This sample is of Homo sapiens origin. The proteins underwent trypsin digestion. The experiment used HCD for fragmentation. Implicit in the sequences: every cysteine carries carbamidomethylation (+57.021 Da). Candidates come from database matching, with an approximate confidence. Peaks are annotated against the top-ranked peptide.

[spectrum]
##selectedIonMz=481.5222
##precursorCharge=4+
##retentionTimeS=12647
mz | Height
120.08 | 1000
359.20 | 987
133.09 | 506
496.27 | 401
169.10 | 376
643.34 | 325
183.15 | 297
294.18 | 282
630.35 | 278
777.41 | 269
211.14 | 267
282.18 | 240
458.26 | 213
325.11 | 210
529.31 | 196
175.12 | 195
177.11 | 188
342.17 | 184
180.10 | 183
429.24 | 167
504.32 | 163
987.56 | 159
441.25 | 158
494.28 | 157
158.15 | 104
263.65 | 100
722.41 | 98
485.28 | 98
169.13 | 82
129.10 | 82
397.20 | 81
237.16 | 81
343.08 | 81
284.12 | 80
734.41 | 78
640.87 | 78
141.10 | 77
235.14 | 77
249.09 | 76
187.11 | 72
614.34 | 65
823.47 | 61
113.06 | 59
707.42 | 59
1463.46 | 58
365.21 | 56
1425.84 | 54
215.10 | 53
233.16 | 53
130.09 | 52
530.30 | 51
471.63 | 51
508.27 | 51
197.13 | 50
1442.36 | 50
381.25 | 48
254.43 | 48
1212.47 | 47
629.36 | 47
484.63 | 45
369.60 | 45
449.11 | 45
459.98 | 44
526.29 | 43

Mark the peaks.
y1 +R	175.12
y3 +PS	359.20
y3^2	180.10
y4 +V	458.26
y5 +A	529.31
y6 +T	630.35
y7 +F	777.41
y9 +PL	987.56
y9^2	494.28
y12^2 +PPV	640.87
b2 +VD	215.10
b5 +PAL	496.27
b6 +F	643.34
y3-NH3	342.17
y4-NH3	441.25
y9-H2O^2	485.28
a2	187.11
int(PA-CO)	141.10
int(PA)	169.10
int(PV-CO)	169.13
int(PL-CO)	183.15
int(PV)	197.13
int(PL)	211.14
int(PAL)	282.18
int(DPA)	284.12
int(PPV)	294.18
int(DPAL)	397.20
int(PALF)	429.24
int(PPVPL)	504.32
int(PLFTAV)	629.36
immonium F	120.08

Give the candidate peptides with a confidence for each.
#1 VDPALFPPVPLFTAVPSR, 99%

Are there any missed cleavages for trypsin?
It has none.

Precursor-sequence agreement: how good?
The m/z calculates to 481.5239, so the error is -3.6 ppm.